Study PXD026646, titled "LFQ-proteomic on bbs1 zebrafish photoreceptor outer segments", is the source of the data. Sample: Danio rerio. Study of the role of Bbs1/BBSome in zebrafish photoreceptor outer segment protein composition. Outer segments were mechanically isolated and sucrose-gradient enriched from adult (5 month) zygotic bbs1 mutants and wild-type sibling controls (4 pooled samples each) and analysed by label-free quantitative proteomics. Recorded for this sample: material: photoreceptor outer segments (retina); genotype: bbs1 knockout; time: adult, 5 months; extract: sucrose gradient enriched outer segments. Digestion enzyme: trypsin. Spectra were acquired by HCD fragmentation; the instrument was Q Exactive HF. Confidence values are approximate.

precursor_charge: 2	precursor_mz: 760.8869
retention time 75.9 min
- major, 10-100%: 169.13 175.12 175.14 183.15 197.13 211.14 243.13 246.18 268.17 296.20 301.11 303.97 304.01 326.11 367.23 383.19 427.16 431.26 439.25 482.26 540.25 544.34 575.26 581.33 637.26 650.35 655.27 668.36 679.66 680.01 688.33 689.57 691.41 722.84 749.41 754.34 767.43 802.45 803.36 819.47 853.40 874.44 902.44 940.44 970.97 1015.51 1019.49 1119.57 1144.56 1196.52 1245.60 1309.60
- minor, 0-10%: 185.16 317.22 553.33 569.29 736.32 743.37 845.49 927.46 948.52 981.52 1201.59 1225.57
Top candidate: VPVADVSVVDLTC[Trioxidation]R (prob. 0.80); alternatively PVVADVSVVDLTC[Trioxidation]R (prob. 0.10)
Neutral mass: 1519.759 Da
Labelled peaks, taking the likeliest candidate: 655.27 y5; 175.12 y1; 427.16 y3; 754.34 y6; 326.11 y2; 482.26 b5; 197.13 b2; 540.25 y4; 383.19 int(PVAD); 940.44 y8; 169.13 a2; 581.33 b6; 650.35 b7-H2O; 268.17 int(PVA); 853.40 y7; 749.41 b8-H2O; 367.23 b4; 767.43 b8; 668.36 b7; 637.26 y5-H2O; 296.20 b3; 1225.57 y11; 981.52 b10; 569.29 int(PVADVS)